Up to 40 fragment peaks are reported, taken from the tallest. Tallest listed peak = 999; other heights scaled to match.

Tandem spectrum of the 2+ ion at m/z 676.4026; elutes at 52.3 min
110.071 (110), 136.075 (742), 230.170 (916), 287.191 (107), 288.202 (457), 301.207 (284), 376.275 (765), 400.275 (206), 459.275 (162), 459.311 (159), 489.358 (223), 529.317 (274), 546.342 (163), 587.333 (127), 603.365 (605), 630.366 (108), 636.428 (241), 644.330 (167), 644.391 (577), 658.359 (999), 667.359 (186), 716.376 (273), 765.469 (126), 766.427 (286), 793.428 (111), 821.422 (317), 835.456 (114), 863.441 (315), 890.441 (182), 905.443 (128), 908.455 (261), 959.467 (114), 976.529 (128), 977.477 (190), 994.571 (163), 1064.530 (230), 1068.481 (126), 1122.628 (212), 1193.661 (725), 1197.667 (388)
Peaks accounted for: 230.170: intact tag; 287.191: b1; 376.275: y1; 459.275: b3; 489.358: y2; 587.333: b4; 636.428: y3; 716.376: b5; 765.469: y4; 863.441: b6; 976.529: b7; 994.571: y6
Peptide call: (+229.16)-GATQEFIK(+229.16)
Reliability: high
Modified residues: a TMT 6/10/11-plex tag on the N-terminus and a TMT 6/10/11-plex tag on K8 | Molecular formula: C56[13C]8H104N12[15N]2O17 | Share of listed intensity explained: 30% | Organism: Felis catus | Neutral mass: 1350.791 Da | Order taken from the database: none

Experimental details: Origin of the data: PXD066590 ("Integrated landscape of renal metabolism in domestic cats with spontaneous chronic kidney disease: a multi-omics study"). Taxon: Felis catus. Experimental condition: material: kidney cortex. Proteins were cut into peptides with trypsin. Data acquired on Orbitrap Fusion Lumos.